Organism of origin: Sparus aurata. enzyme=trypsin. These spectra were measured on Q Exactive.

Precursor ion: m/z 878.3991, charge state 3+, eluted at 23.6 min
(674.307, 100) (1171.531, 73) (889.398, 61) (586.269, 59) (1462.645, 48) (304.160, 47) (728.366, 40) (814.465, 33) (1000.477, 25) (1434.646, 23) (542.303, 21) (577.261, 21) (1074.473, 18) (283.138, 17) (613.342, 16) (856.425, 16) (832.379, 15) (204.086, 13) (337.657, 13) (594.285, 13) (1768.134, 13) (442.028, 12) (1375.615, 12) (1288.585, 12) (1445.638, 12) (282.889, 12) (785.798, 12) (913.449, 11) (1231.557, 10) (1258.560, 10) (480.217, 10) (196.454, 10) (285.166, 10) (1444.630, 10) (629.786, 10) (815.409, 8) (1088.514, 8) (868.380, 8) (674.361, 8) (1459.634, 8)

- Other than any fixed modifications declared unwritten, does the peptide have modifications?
  No modifications to list.

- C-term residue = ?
  It is arginine (R).

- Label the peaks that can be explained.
  304.160 (y2), 577.261 (y5), 674.307 (y6), 337.657 (y6++), 832.379 (y8), 889.398 (y9), 1074.473 (y11), 1171.531 (y12), 586.269 (y12++), 1258.560 (y13), 629.786 (y13++), 1459.634 (y16), 285.166 (b2), 542.303 (b5), 613.342 (b6), 728.366 (b7), 856.425 (b8), 913.449 (b9), 1000.477 (b10), 1231.557 (b13), 1288.585 (b14), 1375.615 (b15), 1462.645 (b16), 1444.630 (b16-H2O), 1434.646 (a16), 283.138 (int(PGQ)), 1445.638 (b16-H2O isotope)

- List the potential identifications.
  RQTGVADQGSSSGGSSPGQGGTPGTDER
Posterior probability: 99%

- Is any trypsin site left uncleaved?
  1, located after R1.

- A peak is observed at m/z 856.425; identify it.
  Peak at m/z 856.425, assigned b8: the first 8 residues (RQTGVADQ), charge 1+.

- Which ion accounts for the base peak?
  The peak at m/z 674.307 is the ion y6, which here means the last 6 residues (PGTDER), charge 1+.

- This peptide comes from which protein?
  La ribonucleoprotein 1, translational regulator (LARP1, A0A671Y6Q2), residues 41 to 68.